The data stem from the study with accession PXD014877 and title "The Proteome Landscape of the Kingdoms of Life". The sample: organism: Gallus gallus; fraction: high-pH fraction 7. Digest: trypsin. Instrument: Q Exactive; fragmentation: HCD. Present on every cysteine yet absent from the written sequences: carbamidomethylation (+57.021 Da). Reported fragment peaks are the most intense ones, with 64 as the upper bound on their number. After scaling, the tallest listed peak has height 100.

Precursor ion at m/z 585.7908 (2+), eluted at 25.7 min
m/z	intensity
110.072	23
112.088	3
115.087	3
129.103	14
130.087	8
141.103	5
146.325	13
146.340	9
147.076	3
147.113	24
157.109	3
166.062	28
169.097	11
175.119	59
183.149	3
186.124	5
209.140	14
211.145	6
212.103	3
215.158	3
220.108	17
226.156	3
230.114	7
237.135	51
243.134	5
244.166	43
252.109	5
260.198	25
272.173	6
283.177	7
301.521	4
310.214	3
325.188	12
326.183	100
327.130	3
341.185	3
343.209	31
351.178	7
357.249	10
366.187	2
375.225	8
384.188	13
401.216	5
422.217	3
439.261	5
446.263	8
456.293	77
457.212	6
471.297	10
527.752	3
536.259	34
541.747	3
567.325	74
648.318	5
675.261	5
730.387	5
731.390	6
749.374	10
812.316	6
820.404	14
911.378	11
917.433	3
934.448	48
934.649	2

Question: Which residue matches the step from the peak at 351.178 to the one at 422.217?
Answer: The interval measures 71.039 and matches alanine (A), residue mass 71.037.

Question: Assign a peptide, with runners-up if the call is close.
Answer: VHNATSDADLK
Confidence: very high, 99%
Other candidates: n/a

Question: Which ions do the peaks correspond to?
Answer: 237.135 -> b2; 934.448 -> y9; 536.259 -> y10(2+); 260.198 -> y2; 147.113 -> y1; 110.072 -> imm(H); 129.103 -> y1-18; 820.404 -> y8; 209.140 -> a2; 911.378 -> b9; 749.374 -> y7; 130.087 -> y1-17; 375.225 -> y3; 446.263 -> y4; 351.178 -> b3; 648.318 -> y6; 422.217 -> b4; 527.752 -> y10-17(2+); 917.433 -> y9-17; 366.187 -> y7-18(2+)

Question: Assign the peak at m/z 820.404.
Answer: The signal at m/z 820.404 corresponds to y8, namely the last 8 residues (ATSDADLK), charge 1+.